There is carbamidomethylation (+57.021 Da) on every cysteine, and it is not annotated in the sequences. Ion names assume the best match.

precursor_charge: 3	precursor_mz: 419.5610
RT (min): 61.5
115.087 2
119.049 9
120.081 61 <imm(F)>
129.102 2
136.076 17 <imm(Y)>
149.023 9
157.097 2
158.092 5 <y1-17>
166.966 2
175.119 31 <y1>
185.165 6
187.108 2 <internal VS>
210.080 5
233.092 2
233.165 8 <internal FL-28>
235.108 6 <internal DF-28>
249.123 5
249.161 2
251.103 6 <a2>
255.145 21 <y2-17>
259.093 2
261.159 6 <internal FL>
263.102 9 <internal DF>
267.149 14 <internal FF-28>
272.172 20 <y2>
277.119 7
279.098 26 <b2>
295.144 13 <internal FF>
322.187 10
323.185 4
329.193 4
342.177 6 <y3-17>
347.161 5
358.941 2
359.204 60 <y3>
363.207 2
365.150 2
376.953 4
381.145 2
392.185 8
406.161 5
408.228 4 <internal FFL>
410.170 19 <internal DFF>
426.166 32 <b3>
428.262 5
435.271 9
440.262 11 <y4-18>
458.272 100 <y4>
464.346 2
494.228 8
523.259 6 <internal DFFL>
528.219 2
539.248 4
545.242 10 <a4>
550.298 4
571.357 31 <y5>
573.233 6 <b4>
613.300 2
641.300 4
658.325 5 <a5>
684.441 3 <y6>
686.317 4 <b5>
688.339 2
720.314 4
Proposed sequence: YDFFLLVSPR (very strong, 99%)
Modifications: none | Chemical formula: C62H89N13O15 | Intensity explained: 79% | Cleavages seen: 8 of 9 | Protein's organism: Homo sapiens | Observed mass: 1255.661 Da

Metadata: Taxon: Homo sapiens. Cleavage enzyme: trypsin. Tandem mass spectra were obtained by HCD.